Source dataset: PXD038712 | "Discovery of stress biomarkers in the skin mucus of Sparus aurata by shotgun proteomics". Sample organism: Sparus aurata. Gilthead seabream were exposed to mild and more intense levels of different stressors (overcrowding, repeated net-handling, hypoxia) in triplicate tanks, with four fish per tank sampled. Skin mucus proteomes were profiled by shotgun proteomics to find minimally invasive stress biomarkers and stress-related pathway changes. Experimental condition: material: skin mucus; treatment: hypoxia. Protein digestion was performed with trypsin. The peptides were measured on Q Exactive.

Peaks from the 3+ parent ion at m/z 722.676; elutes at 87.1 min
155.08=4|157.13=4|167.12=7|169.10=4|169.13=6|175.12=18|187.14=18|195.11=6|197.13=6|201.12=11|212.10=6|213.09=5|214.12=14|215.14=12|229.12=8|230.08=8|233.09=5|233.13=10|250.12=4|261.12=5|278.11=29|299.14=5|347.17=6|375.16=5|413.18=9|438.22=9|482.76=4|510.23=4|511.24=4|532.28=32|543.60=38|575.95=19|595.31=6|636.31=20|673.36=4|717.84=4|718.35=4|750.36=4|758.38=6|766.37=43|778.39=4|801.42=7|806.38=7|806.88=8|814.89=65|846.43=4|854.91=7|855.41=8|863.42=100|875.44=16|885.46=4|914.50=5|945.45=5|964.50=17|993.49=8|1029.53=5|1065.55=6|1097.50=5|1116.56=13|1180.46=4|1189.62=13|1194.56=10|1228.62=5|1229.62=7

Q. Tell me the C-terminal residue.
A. Arginine, symbol R.

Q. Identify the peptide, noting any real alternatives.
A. GGYYPPPYPMERPEPPYR, firm

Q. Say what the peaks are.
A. {"167.12": "internal PP-CO", "175.12": "y(1)", "195.11": "internal PP", "233.13": "internal YP-CO", "250.12": "a(3)", "261.12": "internal YP", "278.11": "b(3)", "532.28": "y(4)", "636.31": "y(10)²⁺", "717.84": "y(11)²⁺", "718.35": "y(11)²⁺+i", "758.38": "y(6)", "766.37": "y(12)²⁺", "806.38": "y(13)-NH3²⁺", "806.88": "y(13)-NH3²⁺+i", "814.89": "y(13)²⁺", "854.91": "y(14)-NH3²⁺", "855.41": "y(14)-NH3²⁺+i", "863.42": "y(14)²⁺"}
Probably mixed in: AAALSDIQQQLER (2+), giving b(3) 214.12, y(5) 673.36, y(6) 801.42, y(7) 914.50, y(8) 1029.53, y(9) 1116.56